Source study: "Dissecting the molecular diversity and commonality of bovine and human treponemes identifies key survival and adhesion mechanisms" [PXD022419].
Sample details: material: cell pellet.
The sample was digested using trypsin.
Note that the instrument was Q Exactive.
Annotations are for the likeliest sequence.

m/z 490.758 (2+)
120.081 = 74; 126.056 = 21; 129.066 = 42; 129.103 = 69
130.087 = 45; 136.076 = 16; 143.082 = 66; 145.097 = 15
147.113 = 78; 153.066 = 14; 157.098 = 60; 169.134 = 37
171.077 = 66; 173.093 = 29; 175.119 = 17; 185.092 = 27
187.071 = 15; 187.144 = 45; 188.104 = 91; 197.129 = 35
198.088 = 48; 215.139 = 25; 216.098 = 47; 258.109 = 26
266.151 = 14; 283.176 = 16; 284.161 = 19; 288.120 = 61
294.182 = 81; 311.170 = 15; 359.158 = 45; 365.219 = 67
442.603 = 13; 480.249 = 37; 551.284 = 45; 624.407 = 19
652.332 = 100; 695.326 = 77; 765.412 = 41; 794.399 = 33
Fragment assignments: 652.332 y_6, 188.104 a_2, 294.182 y_2, 147.113 y_1, 120.081 imm(F), 129.103 y_1-H2O, 365.219 y_3, 288.120 internal TAD, 198.088 b_2-H2O, 216.098 b_2, 359.158 internal TADA, 187.144 internal TL-CO, 551.284 y_5, 130.087 y_1-NH3, 765.412 y_7, 480.249 y_4, 197.129 internal TL-H2O, 173.093 internal TA, 258.109 internal ADA, 215.139 internal TL, 311.170 b_3-H2O, 187.071 internal AD, 145.097 internal TA-CO
Rank 1: NTLTADAFK
Match probability: 99%
Chemical formula: C43H69N11O15 | Monoisotopic mass: 979.4975 Da | Share of listed intensity explained: 67% | Protein: Leucine Rich Repeat protein (FUT82_15790, A0A0B7H2V0) | Neutral mass: 979.501 Da